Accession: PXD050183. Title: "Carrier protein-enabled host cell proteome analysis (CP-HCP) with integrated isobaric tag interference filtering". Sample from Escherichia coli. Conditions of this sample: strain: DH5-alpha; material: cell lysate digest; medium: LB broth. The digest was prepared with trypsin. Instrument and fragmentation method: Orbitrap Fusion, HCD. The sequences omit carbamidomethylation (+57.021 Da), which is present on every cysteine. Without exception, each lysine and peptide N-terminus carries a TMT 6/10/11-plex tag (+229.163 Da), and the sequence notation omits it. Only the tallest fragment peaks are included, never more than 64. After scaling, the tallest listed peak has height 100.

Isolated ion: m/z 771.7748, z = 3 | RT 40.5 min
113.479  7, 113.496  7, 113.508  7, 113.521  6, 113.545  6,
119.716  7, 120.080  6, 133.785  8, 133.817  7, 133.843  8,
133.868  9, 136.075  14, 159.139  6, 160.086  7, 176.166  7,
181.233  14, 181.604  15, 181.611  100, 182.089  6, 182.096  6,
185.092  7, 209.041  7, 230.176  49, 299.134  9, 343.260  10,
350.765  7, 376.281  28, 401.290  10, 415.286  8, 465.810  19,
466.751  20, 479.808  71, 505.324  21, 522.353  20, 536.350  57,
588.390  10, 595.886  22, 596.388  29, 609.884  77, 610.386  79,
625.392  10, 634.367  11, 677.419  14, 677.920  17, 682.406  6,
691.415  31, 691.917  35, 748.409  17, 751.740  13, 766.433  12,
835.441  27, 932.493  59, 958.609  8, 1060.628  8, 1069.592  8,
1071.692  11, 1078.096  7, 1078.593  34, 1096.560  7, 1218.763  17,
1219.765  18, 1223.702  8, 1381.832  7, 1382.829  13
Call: IKEELFYPSNEEK (confident, 99%)
Mods: only the fixed ones | Formula: C98[13C]12H172N19[15N]3O31 | Error: +6.6 ppm | Protein: ATP-dependent RNA helicase RhlB (rhlB, Q8XAT4) | Position in protein: 231-243 | Observed mass: 2312.303 Da | Residues whose order the peaks leave open: none
Annotation: 376.281: y1, 505.324: y2, 634.367: y3, 748.409: y4, 835.441: y5, 932.493: y6, 466.751: y6++, 343.260: b1, 350.765: b2++, 415.286: b3++, 958.609: b4, 479.808: b4++, 1071.692: b5, 536.350: b5++, 1218.763: b6, 609.884: b6++, 1381.832: b7, 691.415: b7++, 682.406: b7-H2O++, 120.080: imm. F, 136.075: imm. Y, 610.386: b6++ isotope, 691.917: b7++ isotope, 1219.765: b6 isotope